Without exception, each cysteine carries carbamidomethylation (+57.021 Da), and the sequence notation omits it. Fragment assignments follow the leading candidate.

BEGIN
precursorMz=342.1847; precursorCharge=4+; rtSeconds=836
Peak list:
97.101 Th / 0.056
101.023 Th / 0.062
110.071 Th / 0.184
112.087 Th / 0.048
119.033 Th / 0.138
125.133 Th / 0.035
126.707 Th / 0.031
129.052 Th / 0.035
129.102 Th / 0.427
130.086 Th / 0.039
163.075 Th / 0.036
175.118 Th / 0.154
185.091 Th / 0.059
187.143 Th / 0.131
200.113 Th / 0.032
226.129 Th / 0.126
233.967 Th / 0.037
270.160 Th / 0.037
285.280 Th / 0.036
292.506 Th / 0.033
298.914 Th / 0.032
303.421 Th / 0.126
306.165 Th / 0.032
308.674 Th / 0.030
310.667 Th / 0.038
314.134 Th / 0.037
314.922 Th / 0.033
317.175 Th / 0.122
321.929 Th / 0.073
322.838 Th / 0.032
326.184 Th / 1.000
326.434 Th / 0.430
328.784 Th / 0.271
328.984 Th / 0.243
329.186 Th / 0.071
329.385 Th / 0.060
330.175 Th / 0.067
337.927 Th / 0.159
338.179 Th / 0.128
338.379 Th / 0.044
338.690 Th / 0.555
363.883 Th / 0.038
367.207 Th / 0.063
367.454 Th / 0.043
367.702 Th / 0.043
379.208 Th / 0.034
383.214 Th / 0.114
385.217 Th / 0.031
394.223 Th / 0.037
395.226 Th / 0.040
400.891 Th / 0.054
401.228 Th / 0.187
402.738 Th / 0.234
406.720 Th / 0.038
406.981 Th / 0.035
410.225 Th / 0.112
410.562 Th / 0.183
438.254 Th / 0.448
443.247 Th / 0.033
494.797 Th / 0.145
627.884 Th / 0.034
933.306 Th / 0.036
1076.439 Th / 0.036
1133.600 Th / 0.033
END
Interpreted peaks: 175.118 (y1), 383.214 (y3), 270.160 (y4^2+), 338.690 (y5^2+), 226.129 (y5^3+), 402.738 (y6^2+), 438.254 (y7^2+), 292.506 (y7^3+), 494.797 (y8^2+), 363.883 (y9^3+), 330.175 (y5-17^2+), 394.223 (y6-17^2+), 314.134 (b3-64), 326.184 (parent-64^4+), 337.927 (parent-17^4+), 110.071 (imm H), 112.087 (imm R-17), 326.434 (parent-64^4+ isotope), 338.179 (parent-17^4+ isotope)
Candidate peptides:
- M(ox)ETIAKHRHAR (confident)
Mods: oxidation on M1; Formula: C56H96N22O16S; Monoisotopic mass: 1364.7095 Da; Share of listed intensity explained: 54%; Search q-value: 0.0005; Neutral mass: 1364.710 Da; Residues whose order the peaks leave open: M1-E2, H9-A10

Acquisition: Sample details: method: data-dependent acquisition. Peptides were produced with trypsin as the protease. Fragmentation: HCD.